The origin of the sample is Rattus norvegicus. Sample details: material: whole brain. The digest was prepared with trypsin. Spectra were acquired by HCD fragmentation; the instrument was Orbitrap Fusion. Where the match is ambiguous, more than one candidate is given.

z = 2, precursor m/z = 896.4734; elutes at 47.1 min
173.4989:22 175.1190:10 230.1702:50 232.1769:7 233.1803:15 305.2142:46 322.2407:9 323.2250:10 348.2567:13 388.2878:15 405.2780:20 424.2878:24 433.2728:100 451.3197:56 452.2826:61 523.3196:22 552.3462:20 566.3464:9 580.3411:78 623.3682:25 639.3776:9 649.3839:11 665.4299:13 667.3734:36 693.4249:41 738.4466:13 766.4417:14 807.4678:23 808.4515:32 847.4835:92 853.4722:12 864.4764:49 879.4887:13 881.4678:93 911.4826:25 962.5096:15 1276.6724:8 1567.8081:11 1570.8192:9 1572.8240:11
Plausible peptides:
1. (+304.21)-FAGSVDPTM(+15.99)DK(+304.21) (prob. 99%)
Modifications: a TMTpro tag on the N-terminus, oxidation on M9 and a TMTpro tag on K11 | Formula: C66[13C]14H128N14[15N]4O25S | Theoretical neutral mass: 1790.9370 Da | Error: -2.6 ppm | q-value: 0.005 | Source protein: Argininosuccinate lyase (Asl, P20673) | Location: 13-23 | Observed mass: 1790.932 Da
Labelled peaks: 305.2142 [tag ion], 424.2878 [a1], 451.3197 [y1], 452.2826 [b1], 523.3196 [b2], 552.3462 [a3], 566.3464 [y2], 580.3411 [b3], 639.3776 [a4], 649.3839 [y3-CH4SO], 667.3734 [b4], 738.4466 [a5], 766.4417 [b5], 847.4835 [y5-CH4SO], 853.4722 [a6], 864.4764 [precursor-CH4SO++], 881.4678 [b6], 911.4826 [y5], 962.5096 [y6-CH4SO], 1276.6724 [y10-CH4SO]